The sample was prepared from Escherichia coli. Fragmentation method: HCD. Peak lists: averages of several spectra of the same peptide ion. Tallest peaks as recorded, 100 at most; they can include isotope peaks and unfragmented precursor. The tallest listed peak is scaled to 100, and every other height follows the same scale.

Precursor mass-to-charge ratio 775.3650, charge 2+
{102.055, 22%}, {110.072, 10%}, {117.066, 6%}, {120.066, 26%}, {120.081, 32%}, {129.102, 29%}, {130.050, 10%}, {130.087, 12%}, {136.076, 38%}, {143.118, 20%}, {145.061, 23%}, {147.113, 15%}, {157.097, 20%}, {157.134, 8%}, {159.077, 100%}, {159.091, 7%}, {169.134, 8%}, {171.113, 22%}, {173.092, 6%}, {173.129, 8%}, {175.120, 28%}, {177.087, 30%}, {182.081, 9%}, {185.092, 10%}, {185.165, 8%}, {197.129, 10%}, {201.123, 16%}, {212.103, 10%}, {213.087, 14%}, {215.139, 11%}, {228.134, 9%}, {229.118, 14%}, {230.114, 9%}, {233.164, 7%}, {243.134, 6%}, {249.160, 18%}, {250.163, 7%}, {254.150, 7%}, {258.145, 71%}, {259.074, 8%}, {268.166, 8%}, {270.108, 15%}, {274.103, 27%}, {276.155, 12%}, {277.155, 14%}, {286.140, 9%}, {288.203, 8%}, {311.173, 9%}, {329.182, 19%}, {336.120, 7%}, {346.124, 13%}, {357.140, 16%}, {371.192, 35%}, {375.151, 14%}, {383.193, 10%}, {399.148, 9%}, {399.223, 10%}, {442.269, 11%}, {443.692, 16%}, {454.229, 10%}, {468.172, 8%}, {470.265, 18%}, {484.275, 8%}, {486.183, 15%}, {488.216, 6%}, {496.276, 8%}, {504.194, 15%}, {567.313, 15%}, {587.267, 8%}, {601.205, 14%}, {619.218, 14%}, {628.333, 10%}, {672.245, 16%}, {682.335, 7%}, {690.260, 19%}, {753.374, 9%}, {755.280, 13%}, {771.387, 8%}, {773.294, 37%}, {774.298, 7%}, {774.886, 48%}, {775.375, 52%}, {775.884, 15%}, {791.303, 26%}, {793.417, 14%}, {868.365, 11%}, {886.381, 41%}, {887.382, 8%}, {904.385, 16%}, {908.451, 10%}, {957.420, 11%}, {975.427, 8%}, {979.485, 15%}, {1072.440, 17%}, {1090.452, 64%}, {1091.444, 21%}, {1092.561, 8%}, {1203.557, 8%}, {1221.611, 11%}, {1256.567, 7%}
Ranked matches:
  SGETEDATIADLAVGT (prob. 0.99)
Modified residues: none
Molecular formula: C63H104N16O29
Monoisotopic mass: 1548.7155 Da
Protein's organism: Escherichia coli
Fragment matches: y_1 +T = 120.066; y_2 +G = 177.087; y_3 +V = 276.155; b_2 +SG = 145.061; b_3 +E = 274.103; b_4 +T = 375.151; b_5 +E = 504.194; b_6 +D = 619.218; b_7 +A = 690.260; b_8 +T = 791.303; b_9 +I = 904.385; b_10 +A = 975.427; b_11 +D = 1090.452; y_1-H2O = 102.055; y_2-H2O = 159.077; y_3-H2O = 258.145; y_4-H2O = 329.182; y_5-H2O = 442.269; y_7-H2O = 628.333; b_4-H2O = 357.140; b_5-H2O = 486.183; b_6-H2O = 601.205; b_7-H2O = 672.245; b_8-H2O = 773.294; b_9-H2O = 886.381; b_10-H2O = 957.420; b_11-H2O = 1072.440; b_13-H2O = 1256.567; a_2 = 117.066; p++ = 775.375; int(VG-CO) = 129.102; int(AV-CO) = 143.118; int(VG) = 157.097; int(AV) = 171.113; int(AT) = 173.092; int(TI-H2O) = 197.129; int(DL-CO) = 201.123; int(TI) = 215.139; int(AVG) = 228.134; int(DL) = 229.118; int(TED) = 346.124; int(ADLA) = 371.192; int(DLAV) = 399.223; b_8-H2O isotope = 774.298; p++ isotope = 775.884; b_9-H2O isotope = 887.382; b_11 isotope = 1091.444